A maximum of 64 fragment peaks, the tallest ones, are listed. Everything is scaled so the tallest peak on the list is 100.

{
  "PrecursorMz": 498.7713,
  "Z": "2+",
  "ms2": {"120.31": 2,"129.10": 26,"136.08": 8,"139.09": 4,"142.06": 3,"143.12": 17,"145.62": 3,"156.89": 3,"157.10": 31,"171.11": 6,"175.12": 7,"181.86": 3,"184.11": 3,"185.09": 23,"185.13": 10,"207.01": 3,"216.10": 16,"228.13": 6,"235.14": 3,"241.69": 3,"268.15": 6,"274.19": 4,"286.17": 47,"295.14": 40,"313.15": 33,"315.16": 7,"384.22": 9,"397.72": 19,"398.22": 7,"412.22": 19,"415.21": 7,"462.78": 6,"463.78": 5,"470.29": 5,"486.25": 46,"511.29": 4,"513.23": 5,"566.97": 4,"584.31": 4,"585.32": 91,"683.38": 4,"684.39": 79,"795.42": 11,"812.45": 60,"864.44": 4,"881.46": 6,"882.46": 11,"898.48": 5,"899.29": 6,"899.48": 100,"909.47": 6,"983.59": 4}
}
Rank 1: PSQVVAETR(+10.01)
Probability: 0.99
PTMs: a heavy SILAC label on R9 | Calculated monoisotopic mass: 995.5275 Da | Explained intensity: 82% | Cleavages seen: 7 of 8 | Organism: Homo sapiens | Measured neutral mass: 995.528 Da
Annotated peaks:
| m/z | ion |
|---|---|
| 143.12 | internal VA-CO |
| 157.10 | a2 |
| 171.11 | internal VA |
| 185.09 | b2 |
| 185.13 | y1 |
| 216.10 | internal SQ |
| 228.13 | internal QV |
| 286.17 | y2 |
| 295.14 | b3-H2O |
| 313.15 | b3 |
| 315.16 | internal SQV |
| 384.22 | a4 |
| 397.72 | y7-H2O^2 |
| 398.22 | y7-H2O^2 13C |
| 412.22 | b4 |
| 486.25 | y4 |
| 511.29 | b5 |
| 585.32 | y5 |
| 684.39 | y6 |
| 795.42 | y7-NH3 |
| 812.45 | y7 |
| 881.46 | y8-H2O |
| 882.46 | y8-NH3 |
| 899.48 | y8 |

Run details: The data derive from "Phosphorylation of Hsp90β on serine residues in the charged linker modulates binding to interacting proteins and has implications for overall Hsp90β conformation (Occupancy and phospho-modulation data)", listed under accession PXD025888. Taxon: Homo sapiens. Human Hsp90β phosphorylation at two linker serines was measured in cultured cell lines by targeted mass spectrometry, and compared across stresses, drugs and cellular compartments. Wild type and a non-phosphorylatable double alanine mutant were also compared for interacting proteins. These spectra were measured on Orbitrap Fusion.